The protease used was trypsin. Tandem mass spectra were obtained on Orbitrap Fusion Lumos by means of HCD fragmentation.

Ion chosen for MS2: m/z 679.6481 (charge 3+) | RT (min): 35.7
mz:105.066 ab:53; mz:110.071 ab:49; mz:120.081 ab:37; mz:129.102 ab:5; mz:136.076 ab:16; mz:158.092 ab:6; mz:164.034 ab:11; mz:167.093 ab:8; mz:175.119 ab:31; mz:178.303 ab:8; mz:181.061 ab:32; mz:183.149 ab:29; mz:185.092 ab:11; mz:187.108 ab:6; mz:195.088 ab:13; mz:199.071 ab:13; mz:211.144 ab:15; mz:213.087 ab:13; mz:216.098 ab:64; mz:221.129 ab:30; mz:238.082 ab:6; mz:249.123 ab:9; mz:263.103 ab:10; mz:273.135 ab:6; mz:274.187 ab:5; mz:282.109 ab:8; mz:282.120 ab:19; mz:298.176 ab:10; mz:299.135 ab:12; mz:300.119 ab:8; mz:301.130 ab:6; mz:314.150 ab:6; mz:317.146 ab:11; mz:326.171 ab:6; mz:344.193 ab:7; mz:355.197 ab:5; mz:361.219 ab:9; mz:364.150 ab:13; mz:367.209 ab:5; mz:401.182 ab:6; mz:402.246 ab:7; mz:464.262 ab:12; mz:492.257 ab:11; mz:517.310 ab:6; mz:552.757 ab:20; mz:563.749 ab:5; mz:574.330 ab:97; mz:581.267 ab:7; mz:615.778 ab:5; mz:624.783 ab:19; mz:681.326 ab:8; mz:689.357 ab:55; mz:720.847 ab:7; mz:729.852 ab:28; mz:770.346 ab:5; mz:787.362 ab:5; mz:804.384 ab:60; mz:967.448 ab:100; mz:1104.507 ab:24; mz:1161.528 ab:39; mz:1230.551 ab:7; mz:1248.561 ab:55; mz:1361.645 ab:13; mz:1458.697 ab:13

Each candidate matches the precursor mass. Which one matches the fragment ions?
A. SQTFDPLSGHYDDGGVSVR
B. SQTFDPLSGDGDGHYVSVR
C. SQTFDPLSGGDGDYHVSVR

A, namely SQTFDPLSGHYDDGGVSVR. Compare the matched b and y ions: 21 for A, 16 for B and 16 for C.

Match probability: 99%
Labelled peaks: 175.12 y1; 274.19 y2; 361.22 y3; 517.31 y5; 574.33 y6; 689.36 y7; 804.38 y8; 967.45 y9; 1104.51 y10; 552.76 y10++; 1161.53 y11; 581.27 y11++; 1248.56 y12; 624.78 y12++; 1361.65 y13; 681.33 y13++; 1458.70 y14; 729.85 y14++; 787.36 y15++; 216.10 b2; 317.15 b3; 158.09 y1-NH3; 344.19 y3-NH3; 1230.55 y12-H2O; 615.78 y12-H2O++; 720.85 y14-H2O++; 199.07 b2-NH3; 299.14 b3-H2O; 300.12 b3-NH3; 167.09 int. GH-CO; 183.15 int. PL-CO; 185.09 int. DP-CO; 187.11 int. VS; 195.09 int. GH; 211.14 int. PL; 213.09 int. DP; 221.13 int. TF-CO; 249.12 int. TF; 263.10 int. FD; 273.14 int. HY-CO; 282.12 int. SGH; 298.18 int. PLS; 301.13 int. HY; 326.17 int. DPL; 355.20 int. PLSG; 364.15 int. TFD; 492.26 int. PLSGH; 110.07 immonium H; 120.08 immonium F; 136.08 immonium Y